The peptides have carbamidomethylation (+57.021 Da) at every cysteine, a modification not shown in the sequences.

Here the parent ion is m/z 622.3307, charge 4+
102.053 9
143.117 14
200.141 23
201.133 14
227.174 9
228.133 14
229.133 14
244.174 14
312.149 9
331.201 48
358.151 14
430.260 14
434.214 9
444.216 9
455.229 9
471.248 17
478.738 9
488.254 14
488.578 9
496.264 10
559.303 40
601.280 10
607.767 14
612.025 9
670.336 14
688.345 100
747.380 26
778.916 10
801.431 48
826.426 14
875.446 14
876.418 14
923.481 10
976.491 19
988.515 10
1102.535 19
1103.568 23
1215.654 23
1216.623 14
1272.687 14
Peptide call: NIDKFEQVQILEDLLEEVSPK
Assignment confidence: 99%
Modified residues: none
Chemical formula: C111H180N26O38
Calculated monoisotopic mass: 2485.2952 Da
Precursor error: -0.6 ppm
Matched intensity: 57%
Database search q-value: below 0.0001
Fragment annotation: 102.053 is imm E | 200.141 is a2+ | 227.174 is internal IL | 228.133 is b2+ | 331.201 is y3+ | 430.260 is y4+ | 471.248 is b4+ | 478.738 is b8-H2O++ | 559.303 is y5+ | 670.336 is y6-H2O+ | 688.345 is y6+ | 747.380 is b6+ | 801.431 is y7+ | 1102.535 is b9+ | 1215.654 is b10+

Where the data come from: The enzyme used for digestion was trypsin. The experiment used TripleTOF 6600+ as its mass spectrometer.